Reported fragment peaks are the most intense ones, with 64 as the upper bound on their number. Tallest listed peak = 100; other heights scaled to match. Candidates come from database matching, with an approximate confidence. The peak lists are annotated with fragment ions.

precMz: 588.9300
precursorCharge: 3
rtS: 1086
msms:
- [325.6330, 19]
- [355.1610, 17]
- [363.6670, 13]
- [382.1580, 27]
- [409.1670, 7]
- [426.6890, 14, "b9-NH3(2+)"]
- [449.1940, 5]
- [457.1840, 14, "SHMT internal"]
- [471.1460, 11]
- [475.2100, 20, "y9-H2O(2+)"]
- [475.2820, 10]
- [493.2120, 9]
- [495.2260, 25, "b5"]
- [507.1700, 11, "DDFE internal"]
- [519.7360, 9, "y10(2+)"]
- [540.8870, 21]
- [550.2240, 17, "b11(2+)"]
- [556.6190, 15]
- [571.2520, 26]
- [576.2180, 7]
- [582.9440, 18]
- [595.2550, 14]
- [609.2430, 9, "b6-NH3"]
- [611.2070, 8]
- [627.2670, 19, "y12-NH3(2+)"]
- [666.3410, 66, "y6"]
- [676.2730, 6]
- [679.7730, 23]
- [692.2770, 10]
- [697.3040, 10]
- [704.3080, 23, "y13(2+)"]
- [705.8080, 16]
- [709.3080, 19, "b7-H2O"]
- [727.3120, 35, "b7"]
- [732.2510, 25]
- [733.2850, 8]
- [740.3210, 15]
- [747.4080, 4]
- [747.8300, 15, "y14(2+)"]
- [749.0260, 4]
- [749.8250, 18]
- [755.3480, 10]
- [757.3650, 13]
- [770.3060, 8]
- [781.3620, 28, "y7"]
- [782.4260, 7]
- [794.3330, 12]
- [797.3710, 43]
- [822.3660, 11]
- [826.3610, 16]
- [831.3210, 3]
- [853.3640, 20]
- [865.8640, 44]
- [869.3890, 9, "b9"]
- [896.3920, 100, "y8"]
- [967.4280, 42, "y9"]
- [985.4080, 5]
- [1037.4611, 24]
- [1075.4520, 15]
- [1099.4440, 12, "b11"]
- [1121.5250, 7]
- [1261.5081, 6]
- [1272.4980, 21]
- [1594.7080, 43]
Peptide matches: {"NGVSHMTAADDFEGVSK": "99%"}
Modifications: none
Formula: C73H113N21O28S
Calculated mass: 1763.7785 Da
Precursor mass error: -5.8 ppm
Backbone bonds with an ion: 8 of 16
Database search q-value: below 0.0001
Source protein: Acetyl-CoA carboxylase (PDIGIT_LOCUS14236, A0A9W4UQD9)
Position in protein: 1822-1838
Protein's organism: Periconia digitata
Precursor neutral mass: 1763.768 Da
Order not shown by the fragments: N1-V3, M6-T7, F12-K17

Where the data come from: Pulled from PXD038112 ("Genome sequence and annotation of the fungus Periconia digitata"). The sample originates from Periconia digitata. Sample details: strain: Y3 (CNCM I-4278); material: mycelium. Digestion was done with trypsin. Mass spectrometer used: timsTOF Pro.